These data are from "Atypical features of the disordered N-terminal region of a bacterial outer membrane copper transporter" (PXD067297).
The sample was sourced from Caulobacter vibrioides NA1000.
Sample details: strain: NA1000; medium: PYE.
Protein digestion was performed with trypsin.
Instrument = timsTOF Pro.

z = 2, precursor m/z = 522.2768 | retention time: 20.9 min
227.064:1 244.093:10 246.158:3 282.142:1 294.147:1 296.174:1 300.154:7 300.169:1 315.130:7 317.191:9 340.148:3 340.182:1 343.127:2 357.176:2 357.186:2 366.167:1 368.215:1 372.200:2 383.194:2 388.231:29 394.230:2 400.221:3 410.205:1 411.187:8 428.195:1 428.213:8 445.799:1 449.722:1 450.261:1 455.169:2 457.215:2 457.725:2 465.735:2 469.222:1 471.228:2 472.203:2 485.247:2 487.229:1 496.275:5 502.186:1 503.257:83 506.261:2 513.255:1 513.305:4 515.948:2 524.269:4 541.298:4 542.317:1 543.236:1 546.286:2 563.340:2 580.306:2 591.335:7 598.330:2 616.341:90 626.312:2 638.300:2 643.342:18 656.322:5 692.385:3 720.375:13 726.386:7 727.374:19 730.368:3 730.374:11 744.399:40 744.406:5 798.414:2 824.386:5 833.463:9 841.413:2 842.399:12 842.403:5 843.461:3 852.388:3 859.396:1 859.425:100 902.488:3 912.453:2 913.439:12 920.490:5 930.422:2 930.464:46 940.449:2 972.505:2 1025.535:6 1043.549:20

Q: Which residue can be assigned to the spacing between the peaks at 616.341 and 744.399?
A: Here the gap is 128.058, a match for glutamine (Q) with its residue mass of 128.059.

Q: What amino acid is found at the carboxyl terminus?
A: R, arginine.

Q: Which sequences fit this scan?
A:
  LADQLDAAAR: secure, 99%

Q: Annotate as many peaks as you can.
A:
mz,ion
244.09,int DQ
246.16,y2
282.14,b3-H2O
300.15,b3
300.17,y3-NH3
315.13,int ADQ
317.19,y3
357.18,int DQL
388.23,y4
400.22,a4
410.21,b4-H2O
411.19,b4-NH3
428.21,b4
465.74,y9(2+)
472.20,int DQLD
485.25,y5-H2O
503.26,y5
513.31,a5
524.27,b5-NH3
541.30,b5
598.33,y6-H2O
616.34,y6
656.32,b6
726.39,y7-H2O
744.40,y7
841.41,y8-H2O
842.40,y8-NH3
859.43,y8
912.45,y9-H2O
913.44,y9-NH3
930.46,y9
1043.55,precursor
Likely also present: LSRPHELSPELER, 3+, precursor 521.61. Ions: y4 546.29, b5 591.34, y5 643.34, b6 720.38, y6 730.37, b7 833.46, y7 843.46, b8 920.49, y8 972.51